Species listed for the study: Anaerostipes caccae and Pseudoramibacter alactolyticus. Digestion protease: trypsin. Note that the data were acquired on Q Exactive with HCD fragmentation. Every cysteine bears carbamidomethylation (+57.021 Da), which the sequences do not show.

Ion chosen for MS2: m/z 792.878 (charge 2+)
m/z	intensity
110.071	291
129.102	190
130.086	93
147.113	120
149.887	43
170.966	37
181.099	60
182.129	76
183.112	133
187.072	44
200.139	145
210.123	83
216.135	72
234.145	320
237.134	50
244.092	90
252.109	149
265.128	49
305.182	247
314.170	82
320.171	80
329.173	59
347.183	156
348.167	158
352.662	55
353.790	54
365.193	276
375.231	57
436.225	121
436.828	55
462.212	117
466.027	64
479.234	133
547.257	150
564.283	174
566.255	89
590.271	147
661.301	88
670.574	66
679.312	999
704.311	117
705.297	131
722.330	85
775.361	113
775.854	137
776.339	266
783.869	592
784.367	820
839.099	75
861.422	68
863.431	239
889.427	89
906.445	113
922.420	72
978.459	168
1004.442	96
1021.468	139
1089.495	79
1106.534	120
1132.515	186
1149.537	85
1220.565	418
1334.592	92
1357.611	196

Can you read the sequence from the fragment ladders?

Precursor m/z 792.878 at 2+ works out to 1583.741 Da neutral mass.

Reading from the C-terminal end, the y series starts at water plus a proton (19.018):
y1 147.113: +128.095 = K
y2 234.145: +87.032 = S
y3 305.182: +71.037 = A
y4 436.225: +131.043 = M
y5 564.283: +128.058 = Q
y6 679.312: +115.029 = D
y8 863.431: +184.119 = tentatively A + L/I, order unknown
y9 978.459: +115.028 = D
y10 1106.534: +128.075 = Q
y11 1220.565: +114.031 = N
y12 1357.611: +137.046 = H
What is left from the last y ion to MH+: 227.14 = tentatively A + R, or L/I + N, or Q + V, order unknown

Reading the b ions from the N-terminus, with a proton (1.007) as the start:
b ion 365.193: +364.186 = a stretch of undetermined residues
b ion 479.234: +114.041 = N
b ion 722.330: +243.096 = tentatively D + Q, or E + N, or G + W, order unknown
b ion 906.445: +184.115 = tentatively A + L/I, order unknown
b ion 1021.468: +115.023 = D
b ion 1149.537: +128.069 = Q

Result: <gap 227.14>HNQD<gap 184.115>DQMASK, incomplete where a mass is shown.

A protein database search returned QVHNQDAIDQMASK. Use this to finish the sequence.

Gap 227.14 -> QV (227.127)
Gap 184.115 -> AI (184.121)
The peptide's calculated mass is 1583.736 Da.

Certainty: almost certain, 99%
Peak identities: {"Imm-H": 110.07, "y1-H2O": 129.10, "y1-NH3": 130.09, "y1": 147.11, "internal DA": 187.07, "a2": 200.14, "b2-H2O": 210.12, "y2-H2O": 216.14, "y2": 234.15, "internal VH": 237.13, "internal QD": 244.09, "internal HN": 252.11, "y3": 305.18, "b3-H2O": 347.18, "b3-NH3": 348.17, "b3": 365.19, "y4": 436.23, "b4-NH3": 462.21, "b4": 479.23, "y5-NH3": 547.26, "y5": 564.28, "b10-H2O^2": 566.26, "b5-NH3": 590.27, "y6-H2O": 661.30, "y6": 679.31, "b6-H2O": 704.31, "b6-NH3": 705.30, "b6": 722.33, "b7-H2O": 775.36, "b7-NH3": 776.34, "precursor-H2O^2": 783.87, "precursor-NH3^2": 784.37, "y8": 863.43, "b8-NH3": 889.43, "b8": 906.45, "y9": 978.46, "b9-NH3": 1004.44, "b9": 1021.47, "y10-NH3": 1089.50, "y10": 1106.53, "b10-NH3": 1132.52, "b10": 1149.54, "y11": 1220.57, "b12-NH3": 1334.59, "y12": 1357.61}